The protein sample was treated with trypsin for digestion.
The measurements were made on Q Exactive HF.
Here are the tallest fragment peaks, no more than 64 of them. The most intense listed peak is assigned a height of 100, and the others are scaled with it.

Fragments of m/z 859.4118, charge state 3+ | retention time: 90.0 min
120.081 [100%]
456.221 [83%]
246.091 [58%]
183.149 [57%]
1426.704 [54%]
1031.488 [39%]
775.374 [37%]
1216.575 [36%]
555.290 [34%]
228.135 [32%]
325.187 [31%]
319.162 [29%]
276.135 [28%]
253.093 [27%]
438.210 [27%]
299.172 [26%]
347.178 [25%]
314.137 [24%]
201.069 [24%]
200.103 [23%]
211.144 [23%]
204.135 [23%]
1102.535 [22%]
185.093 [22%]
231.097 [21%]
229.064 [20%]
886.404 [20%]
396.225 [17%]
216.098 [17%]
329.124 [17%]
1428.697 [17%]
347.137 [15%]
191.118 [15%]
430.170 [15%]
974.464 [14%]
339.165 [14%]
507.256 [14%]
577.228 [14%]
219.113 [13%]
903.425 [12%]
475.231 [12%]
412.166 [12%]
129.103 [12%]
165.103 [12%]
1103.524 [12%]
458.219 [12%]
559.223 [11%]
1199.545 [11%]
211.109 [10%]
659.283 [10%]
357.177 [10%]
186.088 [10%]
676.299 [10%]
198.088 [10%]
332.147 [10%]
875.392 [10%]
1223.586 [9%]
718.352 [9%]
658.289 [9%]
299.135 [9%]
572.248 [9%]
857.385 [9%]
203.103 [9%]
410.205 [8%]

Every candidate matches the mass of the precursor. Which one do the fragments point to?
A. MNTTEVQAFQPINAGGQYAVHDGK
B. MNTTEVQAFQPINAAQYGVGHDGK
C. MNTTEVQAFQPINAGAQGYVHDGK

(C)
How many b and y ions match? 14 for A, 12 for B and 17 for C.

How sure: very strong, 99%
Marked peaks: 120.08 imm. F, 129.10 y1-H2O, 183.15 int PI-CO, 185.09 int TT-H2O, 186.09 int NA, 191.12 int AF-CO, 198.09 int NT-H2O, 200.10 int QA, 203.10 int TT, 204.14 y2, 211.14 int PI, 216.10 int NT, 219.11 int AF, 228.14 int VQ, 229.06 b2-NH3, 231.10 int TE, 246.09 b2, 253.09 int HD, 276.14 int FQ, 299.17 int VQA, 314.14 int TTE-H2O, 319.16 y3, 325.19 int PIN, 329.12 b3-H2O, 332.15 int TTE, 339.17 int EVQ-H2O, 347.14 b3, 357.18 int EVQ, 396.23 int PINA, 430.17 b4-H2O, 438.21 y4-H2O, 456.22 y4, 475.23 int QAFQ, 555.29 y5, 559.22 b5-H2O, 577.23 b5, 658.29 b6-H2O, 676.30 b6, 718.35 y6, 775.37 y7, 857.39 b8-H2O, 875.39 b8, 886.40 y8-NH3, 903.43 y8, 974.46 y9, 1031.49 y10, 1102.54 y11, 1199.55 y12-NH3, 1216.58 y12, 1426.70 y14